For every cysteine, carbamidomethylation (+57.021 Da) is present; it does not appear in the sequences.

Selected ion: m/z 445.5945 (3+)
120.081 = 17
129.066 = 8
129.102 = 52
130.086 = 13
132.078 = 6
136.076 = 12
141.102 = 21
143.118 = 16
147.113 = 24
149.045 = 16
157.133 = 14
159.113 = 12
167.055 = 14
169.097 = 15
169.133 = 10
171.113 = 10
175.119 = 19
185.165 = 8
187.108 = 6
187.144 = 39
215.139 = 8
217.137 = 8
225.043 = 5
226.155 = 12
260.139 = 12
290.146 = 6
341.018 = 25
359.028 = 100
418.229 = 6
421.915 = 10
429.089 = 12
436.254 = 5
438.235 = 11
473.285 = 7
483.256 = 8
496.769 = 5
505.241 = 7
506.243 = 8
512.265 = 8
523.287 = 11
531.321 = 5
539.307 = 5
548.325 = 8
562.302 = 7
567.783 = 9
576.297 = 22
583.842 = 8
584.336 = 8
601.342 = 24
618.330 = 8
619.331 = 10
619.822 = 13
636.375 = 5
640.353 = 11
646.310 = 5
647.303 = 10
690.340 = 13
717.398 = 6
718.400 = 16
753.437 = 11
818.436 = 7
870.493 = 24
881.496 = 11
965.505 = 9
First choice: APAPKPELIAAEK - 90%
PTMs: none
Calculated mass: 1333.7606 Da
Precursor error: +0.8 ppm
Share of listed intensity explained: 21%
Bonds covered: 6 of 12
Source protein: CD2-associated protein (CD2AP, Q9Y5K6)
Position in protein: 347-359
Taxon: Homo sapiens
Precursor neutral mass: 1333.762 Da
Labelled peaks: y1-H2O (129.102) | y1-NH3 (130.086) | a2 (141.102) | y1 (147.113) | b2 (169.097) | y4 (418.229) | y12(3+) (421.915) | y10(2+) (548.325) | y11(2+) (583.842) | y8 (870.493)
Further peaks fit a co-eluting peptide: TLNQQLTNHIR/3 at m/z 446.58, with y1 (175.119) | b2 (215.139) | y4 (539.307) | y5 (640.353) | y6 (753.437) | y7 (881.496)

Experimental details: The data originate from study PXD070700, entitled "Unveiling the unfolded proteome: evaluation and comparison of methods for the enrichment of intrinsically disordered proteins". The origin of the sample is Homo sapiens. The study evaluates pre-fractionation methods for enriching intrinsically disordered proteins, which resist aggregation under harsh conditions. MDA-MB-231 breast cancer cells were extracted with perchloric acid (or heat) and compared with a total protein extract by label-free proteomics. Recorded for this sample: strain: MDA-MB-231; material: cells; health: breast adenocarcinoma; medium: DMEM with 10% fetal bovine serum. The sample was digested using trypsin. Spectra were recorded on Orbitrap Exploris 240 using HCD fragmentation.